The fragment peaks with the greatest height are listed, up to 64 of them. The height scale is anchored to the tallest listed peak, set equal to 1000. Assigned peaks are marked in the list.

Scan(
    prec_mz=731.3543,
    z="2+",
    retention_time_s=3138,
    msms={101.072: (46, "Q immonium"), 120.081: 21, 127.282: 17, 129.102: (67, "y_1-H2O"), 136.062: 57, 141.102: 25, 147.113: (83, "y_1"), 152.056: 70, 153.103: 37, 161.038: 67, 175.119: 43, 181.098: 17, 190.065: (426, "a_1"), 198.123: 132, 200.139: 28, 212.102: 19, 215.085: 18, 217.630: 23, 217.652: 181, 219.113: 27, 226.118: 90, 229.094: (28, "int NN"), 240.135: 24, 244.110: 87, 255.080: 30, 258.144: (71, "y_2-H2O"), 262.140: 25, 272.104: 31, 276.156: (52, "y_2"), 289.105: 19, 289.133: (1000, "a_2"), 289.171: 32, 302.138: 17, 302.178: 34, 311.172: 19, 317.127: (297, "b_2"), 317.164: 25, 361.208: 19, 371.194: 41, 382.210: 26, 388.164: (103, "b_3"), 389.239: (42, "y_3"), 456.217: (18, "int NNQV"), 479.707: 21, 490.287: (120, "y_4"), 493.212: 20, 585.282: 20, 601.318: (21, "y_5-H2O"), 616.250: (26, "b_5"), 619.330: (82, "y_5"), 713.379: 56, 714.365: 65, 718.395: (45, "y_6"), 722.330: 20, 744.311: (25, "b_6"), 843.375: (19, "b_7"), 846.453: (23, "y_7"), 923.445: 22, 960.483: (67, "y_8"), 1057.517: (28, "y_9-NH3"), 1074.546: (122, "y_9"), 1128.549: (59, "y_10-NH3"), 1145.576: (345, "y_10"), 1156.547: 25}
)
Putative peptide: [Carbamidomethyl]-C[Carbamidomethyl]VANNQVETLEK
Probability: 65%
Alternatives: none of these (35%)
Precursor neutral mass: 1460.694 Da

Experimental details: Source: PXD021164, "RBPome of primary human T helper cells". Taxon: Homo sapiens. Recorded for this sample: material: CD4+ T helper cells (TH0 culture); treatment: UV crosslinking; extract: oligo-dT RNA interactome capture eluate, RNase treated. Proteins were proteolysed with trypsin. Mass spectrometer Q Exactive HF, fragmentation HCD.